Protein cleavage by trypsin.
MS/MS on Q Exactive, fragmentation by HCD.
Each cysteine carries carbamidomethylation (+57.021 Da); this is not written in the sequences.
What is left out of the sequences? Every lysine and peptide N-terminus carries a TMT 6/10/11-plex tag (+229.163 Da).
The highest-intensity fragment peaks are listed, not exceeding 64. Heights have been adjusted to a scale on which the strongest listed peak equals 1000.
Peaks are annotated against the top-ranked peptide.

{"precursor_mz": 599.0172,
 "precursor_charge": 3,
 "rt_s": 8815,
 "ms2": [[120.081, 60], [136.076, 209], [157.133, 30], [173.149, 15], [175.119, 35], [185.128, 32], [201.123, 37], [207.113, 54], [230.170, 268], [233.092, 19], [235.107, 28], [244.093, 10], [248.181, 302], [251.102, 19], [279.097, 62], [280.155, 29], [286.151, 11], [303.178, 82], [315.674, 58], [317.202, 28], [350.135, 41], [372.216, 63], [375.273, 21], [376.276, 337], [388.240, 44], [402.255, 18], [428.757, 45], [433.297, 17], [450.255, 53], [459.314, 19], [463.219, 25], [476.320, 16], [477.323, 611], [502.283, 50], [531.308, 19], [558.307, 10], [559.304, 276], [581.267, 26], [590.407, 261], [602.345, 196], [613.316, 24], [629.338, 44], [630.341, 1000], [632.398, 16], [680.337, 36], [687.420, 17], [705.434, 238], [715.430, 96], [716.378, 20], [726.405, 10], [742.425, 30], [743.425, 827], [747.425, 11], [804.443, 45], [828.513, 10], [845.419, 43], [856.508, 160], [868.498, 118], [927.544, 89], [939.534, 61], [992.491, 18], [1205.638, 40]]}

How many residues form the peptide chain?
It has 13 residues.

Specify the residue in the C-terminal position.
That is lysine (K).

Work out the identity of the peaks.
y1 376.276; y2 477.323; y3 590.407; y4 705.434; y5 868.498; y6 939.534; b1 317.202; b2 388.240; b3 502.283; b4 559.304; b5 630.341; b6 743.425; b7 856.508; b8 927.544; b10 1205.638; y2-H2O 459.314; y4-H2O 687.420; b5-NH3 613.316; b6-NH3 726.405; a4 531.308; a5 602.345; a6 715.430; a7 828.513; internal AI-CO 157.133; internal AI 185.128; internal AY-CO 207.113; internal AY 235.107; internal YD-CO 251.102; internal YD 279.097; internal AYD 350.135; internal LAYD 463.219; imm Y 136.076; tag ion 230.170

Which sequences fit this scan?
#1 SANGAILAYDITK (near certain)

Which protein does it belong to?
Ras-related protein Rab-43 (RAB43, Q86YS6), residues 90 to 102.

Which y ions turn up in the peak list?
y1, y2, y3, y4, y5 and y6.

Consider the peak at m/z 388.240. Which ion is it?
The ion b2 gives the peak at m/z 388.240; it corresponds to the first 2 residues (SA), charge 1+.

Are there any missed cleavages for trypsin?
Zero.